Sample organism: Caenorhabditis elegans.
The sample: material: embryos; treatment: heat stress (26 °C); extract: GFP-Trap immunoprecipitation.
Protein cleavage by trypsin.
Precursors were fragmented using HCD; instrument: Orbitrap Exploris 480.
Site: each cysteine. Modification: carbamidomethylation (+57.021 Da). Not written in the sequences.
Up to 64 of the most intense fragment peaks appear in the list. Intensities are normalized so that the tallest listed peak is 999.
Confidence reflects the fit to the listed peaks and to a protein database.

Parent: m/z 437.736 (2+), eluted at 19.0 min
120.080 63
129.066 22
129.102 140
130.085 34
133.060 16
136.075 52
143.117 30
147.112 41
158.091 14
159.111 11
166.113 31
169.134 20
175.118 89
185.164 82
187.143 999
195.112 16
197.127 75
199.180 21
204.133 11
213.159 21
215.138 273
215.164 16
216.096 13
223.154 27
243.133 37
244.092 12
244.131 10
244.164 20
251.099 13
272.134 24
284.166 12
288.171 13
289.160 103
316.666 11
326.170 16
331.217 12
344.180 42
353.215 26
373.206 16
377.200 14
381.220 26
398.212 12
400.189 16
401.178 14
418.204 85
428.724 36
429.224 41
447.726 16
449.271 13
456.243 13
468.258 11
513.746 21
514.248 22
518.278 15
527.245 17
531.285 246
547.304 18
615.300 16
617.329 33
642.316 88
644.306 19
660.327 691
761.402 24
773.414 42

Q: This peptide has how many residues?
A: It has 7 residues.

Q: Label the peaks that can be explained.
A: 175.118 [y1+], 289.160 [y2+], 418.204 [y3+], 531.285 [y4+], 660.327 [y5+], 773.414 [y6+], 215.138 [b2+], 344.180 [b3+], 158.091 [y1-NH3+], 272.134 [y2-NH3+], 400.189 [y3-H2O+], 401.178 [y3-NH3+], 642.316 [y5-H2O+], 197.127 [b2-H2O+], 326.170 [b3-H2O+], 187.143 [a2+], 428.724 [prec-H2O++], 429.224 [prec-NH3++], 216.096 [int. EN-CO], 243.133 [int. LE], 244.092 [int. EN]

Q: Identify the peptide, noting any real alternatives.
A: TLEIENR, 0.99

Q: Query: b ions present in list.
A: b2 and b3.

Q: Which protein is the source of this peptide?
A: Autophagy-related protein 11 C-terminal domain-containing protein (epg-7, Q22342), residues 918 to 924 (shared; other genes: 1).